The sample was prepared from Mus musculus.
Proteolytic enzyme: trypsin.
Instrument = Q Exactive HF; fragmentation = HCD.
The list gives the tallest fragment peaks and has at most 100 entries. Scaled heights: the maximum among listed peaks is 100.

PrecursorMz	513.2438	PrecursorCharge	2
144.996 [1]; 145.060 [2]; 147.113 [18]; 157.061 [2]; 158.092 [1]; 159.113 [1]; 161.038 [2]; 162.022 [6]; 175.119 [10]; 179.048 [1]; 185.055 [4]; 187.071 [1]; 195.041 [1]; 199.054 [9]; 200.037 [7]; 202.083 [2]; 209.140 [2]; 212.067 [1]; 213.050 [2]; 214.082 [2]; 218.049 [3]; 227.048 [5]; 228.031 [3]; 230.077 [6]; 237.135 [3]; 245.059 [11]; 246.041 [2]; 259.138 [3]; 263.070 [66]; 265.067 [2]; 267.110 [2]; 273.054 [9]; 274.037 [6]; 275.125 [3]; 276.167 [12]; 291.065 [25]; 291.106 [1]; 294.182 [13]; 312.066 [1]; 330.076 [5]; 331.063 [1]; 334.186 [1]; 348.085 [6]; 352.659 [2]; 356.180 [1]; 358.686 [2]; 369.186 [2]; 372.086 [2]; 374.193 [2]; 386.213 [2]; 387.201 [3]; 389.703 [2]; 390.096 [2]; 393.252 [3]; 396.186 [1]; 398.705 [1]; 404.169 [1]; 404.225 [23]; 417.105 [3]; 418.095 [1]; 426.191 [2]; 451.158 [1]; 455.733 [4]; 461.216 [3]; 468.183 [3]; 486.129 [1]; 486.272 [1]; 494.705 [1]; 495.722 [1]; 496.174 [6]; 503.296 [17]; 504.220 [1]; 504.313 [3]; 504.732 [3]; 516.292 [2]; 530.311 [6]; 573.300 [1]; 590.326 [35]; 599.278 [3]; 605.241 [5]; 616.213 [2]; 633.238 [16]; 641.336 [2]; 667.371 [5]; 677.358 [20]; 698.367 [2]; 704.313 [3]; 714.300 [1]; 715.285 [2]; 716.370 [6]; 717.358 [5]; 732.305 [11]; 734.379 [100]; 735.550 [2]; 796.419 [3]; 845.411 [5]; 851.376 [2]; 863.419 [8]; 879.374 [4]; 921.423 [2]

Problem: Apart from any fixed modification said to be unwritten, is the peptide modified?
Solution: No modifications to list.

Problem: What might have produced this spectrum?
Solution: DNEHHVFK (99%)

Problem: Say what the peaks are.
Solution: 147.11 (y1); 202.08 (a2); 212.07 (b2-H2O); 213.05 (b2-NH3); 230.08 (b2); 294.18 (y2); 334.19 (y5^2+); 389.70 (y6-H2O^2+); 393.25 (y3); 398.71 (y6^2+); 455.73 (y7^2+); 468.18 (a4); 496.17 (b4); 504.73 (parent-NH3^2+); 530.31 (y4); 605.24 (a5); 616.21 (b5-NH3); 633.24 (b5); 667.37 (y5); 704.31 (a6); 714.30 (b6-H2O); 715.29 (b6-NH3); 732.31 (b6); 796.42 (y6); 851.38 (a7); 879.37 (b7)
Probably mixed in: C(+57.02)EGSSVQTR, 2+, precursor 512.23. Ions: 175.12 (y1); 276.17 (y2); 404.23 (y3); 503.30 (y4); 590.33 (y5); 677.36 (y6); 734.38 (y7); 863.42 (y8)